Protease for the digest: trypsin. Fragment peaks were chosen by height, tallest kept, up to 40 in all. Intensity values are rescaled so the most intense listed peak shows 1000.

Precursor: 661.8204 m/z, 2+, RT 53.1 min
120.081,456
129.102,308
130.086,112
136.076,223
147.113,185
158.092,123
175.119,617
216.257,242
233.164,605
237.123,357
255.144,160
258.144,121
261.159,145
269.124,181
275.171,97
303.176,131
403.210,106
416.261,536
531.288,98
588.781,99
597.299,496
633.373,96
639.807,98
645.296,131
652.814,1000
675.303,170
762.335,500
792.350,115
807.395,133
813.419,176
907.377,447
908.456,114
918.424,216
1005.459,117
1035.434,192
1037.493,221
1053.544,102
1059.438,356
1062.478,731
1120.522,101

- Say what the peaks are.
  175.119 (y1); 416.261 (y3); 531.288 (y4); 807.395 (y6); 1037.493 (y8); 597.299 (y9++); 792.350 (b6); 907.377 (b7); 1035.434 (b8); 158.092 (y1-NH3); 588.781 (y9-NH3++); 269.124 (b2-NH3); 645.296 (b5-H2O); 652.814 (prec-H2O++); 120.081 (imm. F)

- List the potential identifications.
  ERETFEDQIR - 0.99

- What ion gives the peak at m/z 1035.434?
  The signal at m/z 1035.434 corresponds to b8, namely the first 8 residues (ERETFEDQ), charge 1+.

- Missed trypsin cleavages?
  It contains 1, located after R2.